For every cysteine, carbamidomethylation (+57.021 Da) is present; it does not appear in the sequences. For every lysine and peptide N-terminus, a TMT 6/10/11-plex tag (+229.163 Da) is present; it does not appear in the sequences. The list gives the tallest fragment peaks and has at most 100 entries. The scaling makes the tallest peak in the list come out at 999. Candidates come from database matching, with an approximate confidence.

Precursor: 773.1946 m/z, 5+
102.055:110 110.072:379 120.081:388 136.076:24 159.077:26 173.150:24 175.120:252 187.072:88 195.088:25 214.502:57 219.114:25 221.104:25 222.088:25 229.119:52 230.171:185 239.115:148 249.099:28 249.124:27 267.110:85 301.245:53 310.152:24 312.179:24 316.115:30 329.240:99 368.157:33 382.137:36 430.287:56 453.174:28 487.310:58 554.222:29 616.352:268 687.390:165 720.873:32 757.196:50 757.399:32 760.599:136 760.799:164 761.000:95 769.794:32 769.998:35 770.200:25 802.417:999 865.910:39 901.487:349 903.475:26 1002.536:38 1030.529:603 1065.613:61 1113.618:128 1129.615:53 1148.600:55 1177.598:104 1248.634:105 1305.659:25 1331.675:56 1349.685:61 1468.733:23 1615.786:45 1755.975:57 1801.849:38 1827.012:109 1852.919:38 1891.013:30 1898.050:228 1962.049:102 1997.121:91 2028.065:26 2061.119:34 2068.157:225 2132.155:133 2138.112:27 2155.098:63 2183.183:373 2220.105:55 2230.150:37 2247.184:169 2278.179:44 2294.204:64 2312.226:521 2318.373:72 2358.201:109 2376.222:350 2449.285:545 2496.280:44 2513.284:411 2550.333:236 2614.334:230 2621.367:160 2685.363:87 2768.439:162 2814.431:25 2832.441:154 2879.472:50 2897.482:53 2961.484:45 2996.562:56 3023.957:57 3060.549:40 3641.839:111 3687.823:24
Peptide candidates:
1) VTGEADVEFATHEDAVAAMSKDKANM[Oxidation]QHR [55%]
2) VTGEADVEFATHEDAVAAM[Oxidation]SKDKANMQHR [40%]
The fragments leave the site open.
Protein: Heterogeneous nuclear ribonucleoprotein H (HNRNPH1, P31943); Protein positions: 327-355
Peak labels for the leading candidate: 175.12 (y1), 312.18 (y2), 1129.62 (y7), 1891.01 (y12), 1962.05 (y13), 2061.12 (y14), 2132.16 (y15), 2247.18 (y16), 2376.22 (y17), 2513.28 (y18), 2614.33 (y19), 2685.36 (y20), 2832.44 (y21), 2961.48 (y22), 3060.55 (y23), 329.24 (b1), 430.29 (b2), 487.31 (b3), 616.35 (b4), 687.39 (b5), 802.42 (b6), 901.49 (b7), 1030.53 (b8), 1177.60 (b9), 1248.63 (b10), 1349.69 (b11), 1615.79 (b13), 865.91 (b14++), 1801.85 (b15), 3687.82 (b28), 1065.61 (y7-CH4SO), 1755.98 (y11-CH4SO), 1827.01 (y12-CH4SO), 1898.05 (y13-CH4SO), 1997.12 (y14-CH4SO), 2068.16 (y15-CH4SO), 2183.18 (y16-CH4SO), 2230.15 (y16-NH3), 2312.23 (y17-CH4SO), 2358.20 (y17-H2O), 2449.29 (y18-CH4SO), 2550.33 (y19-CH4SO), 2621.37 (y20-CH4SO), 2768.44 (y21-CH4SO), 2814.43 (y21-H2O), 2897.48 (y22-CH4SO), 2996.56 (y23-CH4SO), 1331.68 (b11-H2O), 1468.73 (b12-H2O), 301.25 (a1), 1002.54 (a8), 769.79 (precursor-NH3^5), 159.08 (internal-TG), 187.07 (internal-GE), 219.11 (internal-FA), 221.10 (internal-TH-H2O), 229.12 (internal-VE), 239.12 (internal-TH), 249.10 (internal-HE-H2O), 267.11 (internal-HE), 310.15 (internal-ATH), 316.12 (internal-EAD), 368.16 (internal-THE), 382.14 (internal-HED), 453.17 (internal-HEDA), 102.06 (E immonium), 110.07 (H immonium), 120.08 (F immonium), 230.17 (whole tag), 770.00 (precursor-NH3^5 iso1), 770.20 (precursor-NH3^5 iso2)

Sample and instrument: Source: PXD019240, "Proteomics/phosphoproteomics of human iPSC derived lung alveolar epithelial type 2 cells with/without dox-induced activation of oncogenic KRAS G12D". Biological source: Homo sapiens. Sample details: strain: iPSC line with NKX2-1 GFP and SFTPC tdTomato reporters; material: iPSC-derived alveolar epithelial type 2 cells; genotype: doxycycline-inducible KRAS G12D in AAVS1; extract: whole proteome; tmt mix: doxycycline vs vehicle. Cleaved with trypsin. Source instrument: Q Exactive HF-X. Fragment m/z values are singly charged equivalents where a charge could be assigned, and as recorded otherwise.